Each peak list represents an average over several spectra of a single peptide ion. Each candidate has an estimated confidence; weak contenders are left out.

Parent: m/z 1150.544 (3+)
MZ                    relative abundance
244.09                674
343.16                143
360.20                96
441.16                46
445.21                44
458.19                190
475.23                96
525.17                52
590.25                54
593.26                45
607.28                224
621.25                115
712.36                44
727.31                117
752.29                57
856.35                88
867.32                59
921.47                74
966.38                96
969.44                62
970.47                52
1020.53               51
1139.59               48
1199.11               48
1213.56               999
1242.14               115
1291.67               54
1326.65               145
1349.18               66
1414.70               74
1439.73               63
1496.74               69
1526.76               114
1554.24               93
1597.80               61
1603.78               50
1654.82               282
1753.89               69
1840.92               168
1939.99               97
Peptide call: DQVDYMDVSTQ[+0.9840]QVVSVGASLIPFLEHDDANR (50%) or DQVDYMDVSTQQ[+0.9840]VVSVGASLIPFLEHDDANR (45%)
Positional isomers that this scan does not fully resolve.
Protein: DNA-directed RNA polymerase subunit beta (rpoB, P0A8V2)
Protein positions: 648-678
Fragment annotation, taking the likeliest candidate: 244.09: b2 | 343.16: b3 | 360.20: y3 | 441.16: b4-NH3 | 458.19: b4 | 475.23: y4 | 525.17: DYMD internal | 590.25: y5 | 593.26: a5 | 607.28: y10²⁺ | 621.25: b5 | 727.31: y6 | 752.29: b6 | 856.35: y7 | 867.32: b7 | 966.38: b8 | 969.44: y8 | 1139.59: y21-H2O²⁺ | 1199.11: y22²⁺ | 1213.56: y10 | 1326.65: y11 | 1439.73: y12 | 1496.74: y27²⁺ | 1526.76: y13 | 1554.24: y28²⁺ | 1597.80: y14 | 1603.78: y29²⁺ | 1654.82: y15 | 1753.89: y16 | 1840.92: y17 | 1939.99: y18

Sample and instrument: The sample is from Escherichia coli. Fragmentation type: HCD.